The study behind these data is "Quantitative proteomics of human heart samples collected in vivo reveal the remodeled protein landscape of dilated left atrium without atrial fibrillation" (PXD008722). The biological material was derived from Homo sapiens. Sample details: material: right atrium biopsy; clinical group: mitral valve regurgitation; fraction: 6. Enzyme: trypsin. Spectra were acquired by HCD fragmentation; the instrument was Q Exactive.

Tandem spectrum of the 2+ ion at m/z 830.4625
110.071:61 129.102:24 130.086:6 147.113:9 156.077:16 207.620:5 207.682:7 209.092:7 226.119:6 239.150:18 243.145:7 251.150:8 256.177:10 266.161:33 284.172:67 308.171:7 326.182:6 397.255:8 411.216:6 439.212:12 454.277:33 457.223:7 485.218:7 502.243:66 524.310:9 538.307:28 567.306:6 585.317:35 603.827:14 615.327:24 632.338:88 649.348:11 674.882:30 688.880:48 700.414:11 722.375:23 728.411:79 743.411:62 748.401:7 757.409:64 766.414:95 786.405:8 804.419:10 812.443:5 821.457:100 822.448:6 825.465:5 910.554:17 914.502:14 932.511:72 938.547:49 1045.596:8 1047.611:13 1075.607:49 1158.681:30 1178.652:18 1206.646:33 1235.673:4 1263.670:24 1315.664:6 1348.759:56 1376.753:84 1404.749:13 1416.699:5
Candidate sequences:
  VRMDLLPLHMGLHK (near certain)
Chemical formula: C74H126N22O17S2
Theoretical neutral mass: 1658.9113 Da
Precursor mass error: -0.5 ppm
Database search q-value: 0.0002
Protein: Protein-glutamine gamma-glutamyltransferase 2 (TGM2, P21980)
Protein positions: 650-663
Precursor neutral mass: 1658.910 Da
Fragment matches:
| m/z | ion |
|---|---|
| 110.07 | imm. H |
| 129.10 | y(1)-H2O |
| 130.09 | y(1)-NH3 |
| 147.11 | y(1) |
| 239.15 | b(2)-NH3 |
| 251.15 | int(LH) |
| 256.18 | b(2) |
| 266.16 | y(2)-H2O |
| 284.17 | y(2) |
| 308.17 | int(GLH) |
| 397.26 | y(3) |
| 439.21 | int(LHMG) |
| 454.28 | y(4) |
| 485.22 | b(4)-NH3 |
| 502.24 | b(4) |
| 538.31 | b(9)++ |
| 585.32 | y(5) |
| 603.83 | b(10)++ |
| 615.33 | b(5) |
| 632.34 | b(11)++ |
| 649.35 | int(PLHMGL) |
| 688.88 | b(12)++ |
| 700.41 | a(6) |
| 722.38 | y(6) |
| 728.41 | b(6) |
| 748.40 | b(13)-H2O++ |
| 757.41 | b(13)++ |
| 821.46 | prec-H2O++ |
| 825.47 | b(7) |
| 910.55 | a(8) |
| 932.51 | y(8) |
| 938.55 | b(8) |
| 1045.60 | y(9) |
| 1047.61 | a(9) |
| 1075.61 | b(9) |
| 1158.68 | y(10) |
| 1178.65 | a(10) |
| 1206.65 | b(10) |
| 1235.67 | a(11) |
| 1263.67 | b(11) |
| 1348.76 | a(12) |
| 1376.75 | b(12) |
| 1404.75 | y(12) |